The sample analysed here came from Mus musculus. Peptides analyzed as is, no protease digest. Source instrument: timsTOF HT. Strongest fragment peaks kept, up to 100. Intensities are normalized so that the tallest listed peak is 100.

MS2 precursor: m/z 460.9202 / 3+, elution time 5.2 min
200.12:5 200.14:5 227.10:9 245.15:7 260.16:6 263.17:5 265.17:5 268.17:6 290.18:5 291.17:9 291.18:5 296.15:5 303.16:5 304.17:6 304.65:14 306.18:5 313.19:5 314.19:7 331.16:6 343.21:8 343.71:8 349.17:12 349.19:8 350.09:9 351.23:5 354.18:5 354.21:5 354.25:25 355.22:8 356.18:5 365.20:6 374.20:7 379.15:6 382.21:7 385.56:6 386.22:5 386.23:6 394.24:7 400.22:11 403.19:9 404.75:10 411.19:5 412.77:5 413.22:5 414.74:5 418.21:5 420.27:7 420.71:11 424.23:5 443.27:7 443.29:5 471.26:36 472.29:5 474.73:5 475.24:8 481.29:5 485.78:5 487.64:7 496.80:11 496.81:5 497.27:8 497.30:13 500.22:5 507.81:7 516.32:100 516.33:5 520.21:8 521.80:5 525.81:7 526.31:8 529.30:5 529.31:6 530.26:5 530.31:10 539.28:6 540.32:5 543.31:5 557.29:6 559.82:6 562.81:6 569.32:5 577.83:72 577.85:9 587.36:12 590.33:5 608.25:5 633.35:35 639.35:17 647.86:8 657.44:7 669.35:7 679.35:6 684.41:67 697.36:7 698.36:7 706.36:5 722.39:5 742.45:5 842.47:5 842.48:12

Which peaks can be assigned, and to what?
291.17	y3 +KGS
516.32	y5 +PK
587.36	y6 +A
684.41	y7 +P
842.48	y9 +SA
485.78	y10^2 +K
529.30	y11^2 +S
577.83	y12^2 +P
385.56	y12^3
227.10	b2 +PE
411.19	b4 +PS
539.28	b5 +K
697.36	b7 +SA
349.17	b7^2
413.22	y9-NH3^2
569.32	y12-NH3^2
633.35	y13-H2O^2
304.65	b6-H2O^2
679.35	b7-H2O
313.19	int(PSK)
354.25	int(PKK)
374.20	int(SKSA)
400.22	int(PSKS)
471.26	int(PSKSA)

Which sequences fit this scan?
PEPSKSAPAPKKGS
Confidence: 0.99
Other contenders: none found